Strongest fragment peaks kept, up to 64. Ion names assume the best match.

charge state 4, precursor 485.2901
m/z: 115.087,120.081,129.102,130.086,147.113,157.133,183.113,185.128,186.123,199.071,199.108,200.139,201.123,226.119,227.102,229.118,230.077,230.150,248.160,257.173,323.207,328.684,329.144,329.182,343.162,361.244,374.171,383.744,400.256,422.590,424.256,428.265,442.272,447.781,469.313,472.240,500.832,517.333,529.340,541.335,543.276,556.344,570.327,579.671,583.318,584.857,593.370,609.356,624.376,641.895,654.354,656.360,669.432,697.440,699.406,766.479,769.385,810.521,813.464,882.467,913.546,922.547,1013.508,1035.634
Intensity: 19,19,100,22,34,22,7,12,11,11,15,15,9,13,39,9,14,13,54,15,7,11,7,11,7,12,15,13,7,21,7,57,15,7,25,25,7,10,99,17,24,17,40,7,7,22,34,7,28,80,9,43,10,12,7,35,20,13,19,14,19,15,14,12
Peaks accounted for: 129.10 [y1-H2O], 529.34 [y10++], 641.90 [y12++], 428.27 [y12+++], 248.16 [y2], 656.36 [b6], 147.11 [y1], 593.37 [y11++], 472.24 [int. KEVD], 130.09 [y1-NH3], 584.86 [y11-NH3++], 157.13 [a2], 813.46 [y15++], 541.34 [b5], 200.14 [int. AK], 226.12 [int. PQ], 230.15 [y2-H2O], 361.24 [y3], 185.13 [b2], 329.18 [int. AKE], 328.68 [b6++], 517.33 [y5], 699.41 [y13++], 500.83 [y9++], 424.26 [b4-H2O]
Candidates, best first:
1) LAKEVDPQGLRTIGVITK (confidence 99%)
PTMs: none; Theoretical neutral mass: 1937.1310 Da; Share of listed intensity explained: 56%; Bond coverage: 11 of 17; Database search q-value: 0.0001; Order not fixed by the main ion series: L1-A2, E4-V5, L10-I13, G14-V15
Further peaks fit a co-eluting peptide: LDNVMLDAEGHIK [z=3] - 229.12 [b2], 343.16 [b3], 583.32 [y5], 654.35 [y6], 769.39 [y7], 882.47 [y8], 1013.51 [y9]

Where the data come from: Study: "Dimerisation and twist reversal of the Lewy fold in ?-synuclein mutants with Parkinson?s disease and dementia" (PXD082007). The sample was taken from Homo sapiens. Sample details: material: brain; extract: sarkosyl-insoluble fraction; clinical group: Parkinson's disease; method: label-free LC-MS/MS, Q Exactive Plus. The protease here was trypsin. The technique used to fragment the peptides was HCD.